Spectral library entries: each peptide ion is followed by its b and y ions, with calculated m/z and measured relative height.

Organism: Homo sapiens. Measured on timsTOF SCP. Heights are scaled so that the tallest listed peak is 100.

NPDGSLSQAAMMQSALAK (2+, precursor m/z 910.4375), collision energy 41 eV
[212.103,95] (b2) / [327.130,39] (b3)
[384.151,63] (b4) / [402.271,63] (y4)
[471.183,29] (b5) / [489.303,44] (y5)
[584.267,100] (b6) / [617.362,16] (y6)
[671.299,37] (b7) / [748.402,98] (y7)
[799.358,43] (b8) / [879.443,78] (y8)
[941.432,44] (b10) / [950.480,53] (y9)
[1021.517,25] (y10) / [1149.575,24] (y11)
[1236.608,55] (y12)

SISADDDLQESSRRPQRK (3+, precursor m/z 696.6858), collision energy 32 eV
[474.219,66] (b5) / [528.325,87] (y4)
[589.246,67] (b6) / [692.892,71] (y11++)
[900.951,87] (y15++) / [944.467,100] (y16++)

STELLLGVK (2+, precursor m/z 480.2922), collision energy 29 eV
[303.203,45] (y3) / [318.130,84] (b3)
[416.287,100] (y4) / [431.214,43] (b4)
[529.371,88] (y5) / [544.298,13] (b5)
[642.455,61] (y6) / [714.403,11] (b7)
[771.497,78] (y7) / [813.472,21] (b8)
[872.545,23] (y8)

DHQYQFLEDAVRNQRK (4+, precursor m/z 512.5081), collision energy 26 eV
[253.093,26] (b2) / [336.640,34] (b5++)
[381.152,37] (b3) / [431.272,11] (y3)
[436.265,28] (y7++) / [493.778,33] (y8++)
[544.215,47] (b4) / [545.315,18] (y4)
[558.299,100] (y9++) / [614.841,47] (y10++)
[672.274,25] (b5) / [688.376,26] (y11++)
[819.342,14] (b6) / [932.426,15] (b7)

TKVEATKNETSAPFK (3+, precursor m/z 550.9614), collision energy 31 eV
[230.150,19] (b2) / [294.181,32] (y2)
[329.218,28] (b3) / [391.234,60] (y3)
[436.745,29] (b8++) / [447.222,37] (y8++)
[458.261,24] (b4) / [462.271,24] (y4)
[511.269,29] (y9++) / [529.298,25] (b5)
[549.303,81] (y5) / [551.791,42] (b10++)
[561.793,22] (y10++) / [595.307,22] (b11++)
[597.312,36] (y11++) / [630.346,21] (b6)
[630.825,18] (b12++) / [650.351,47] (y6)
[661.833,38] (y12++) / [711.367,100] (y13++)
[758.441,18] (b7) / [775.415,24] (y14++)
[779.393,15] (y7) / [872.484,15] (b8)
[893.436,26] (y8) / [1001.526,22] (b9)
[1021.531,17] (y9) / [1122.579,18] (y10)
[1193.616,16] (y11) / [1322.659,17] (y12)

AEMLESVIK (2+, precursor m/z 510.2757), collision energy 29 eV
[260.197,75] (y2) / [332.127,29] (b3)
[359.265,50] (y3) / [445.212,26] (b4)
[446.297,79] (y4) / [574.254,36] (b5)
[575.340,47] (y5) / [688.424,100] (y6)
[819.464,97] (y7) / [948.507,17] (y8)

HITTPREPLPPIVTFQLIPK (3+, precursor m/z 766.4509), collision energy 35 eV
[244.166,35] (y2) / [251.150,48] (b2)
[357.250,59] (y3) / [453.246,60] (b4)
[523.293,69] (b9++) / [571.819,53] (b10++)
[598.392,30] (y5) / [620.346,46] (b11++)
[626.887,100] (y11++) / [726.422,39] (b13++)
[745.461,63] (y6) / [914.509,44] (b16++)
[923.053,60] (y16++) / [973.577,39] (y17++)
[1024.101,37] (y18++) / [1027.594,50] (b18++)
[1045.579,25] (b9) / [1252.766,24] (y11)

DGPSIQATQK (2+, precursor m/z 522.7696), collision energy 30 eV
[275.171,37] (y2) / [376.219,100] (y3)
[447.256,32] (y4) / [575.315,31] (y5)
[688.399,24] (y6) / [775.431,23] (y7)
[872.484,5] (y8) / [898.427,52] (b9)

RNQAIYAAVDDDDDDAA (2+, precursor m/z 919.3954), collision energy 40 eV
[399.210,70] (b3) / [470.247,83] (b4)
[583.331,24] (b5) / [621.200,83] (y6)
[736.227,100] (y7) / [746.394,34] (b6)
[817.432,80] (b7) / [851.254,80] (y8)
[888.469,44] (b8) / [950.322,41] (y9)
[987.537,40] (b9) / [1021.359,55] (y10)
[1255.460,24] (y12)

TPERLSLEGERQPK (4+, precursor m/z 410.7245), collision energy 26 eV
[342.687,100] (b6++) / [372.224,68] (y3)
[478.762,74] (y8++) / [522.278,41] (y9++)
[657.368,33] (y5) / [684.367,79] (b6)
[714.389,45] (y6) / [721.392,40] (y12++)

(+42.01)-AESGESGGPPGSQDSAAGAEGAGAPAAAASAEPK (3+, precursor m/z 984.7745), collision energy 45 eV
[243.098,43] (b2) / [244.166,90] (y2)
[330.130,44] (b3) / [373.208,47] (y3)
[387.151,92] (b4) / [444.245,75] (y4)
[456.743,38] (y10++) / [492.261,78] (y11++)
[516.194,37] (b5) / [531.277,54] (y5)
[556.291,73] (y13++) / [602.314,32] (y6)
[603.226,30] (b6) / [649.323,65] (y15++)
[660.247,40] (b7) / [673.352,52] (y7)
[684.841,36] (y16++) / [713.352,25] (y17++)
[717.269,100] (b8) / [744.389,24] (y8)
[748.871,42] (y18++) / [814.321,56] (b9)
[815.426,51] (y9) / [912.479,75] (y10)
[968.396,63] (b11) / [983.516,14] (y11)
[1021.475,5] (y24++) / [1040.537,39] (y12)
[1070.001,58] (y25++) / [1111.574,39] (y13)
[1118.527,33] (y26++) / [1147.038,40] (y27++)
[1168.596,42] (y14) / [1175.549,31] (y28++)
[1219.065,64] (y29++) / [1283.586,12] (y30++)
[1297.638,23] (y15) / [1312.097,38] (y31++)
[1368.675,28] (y16)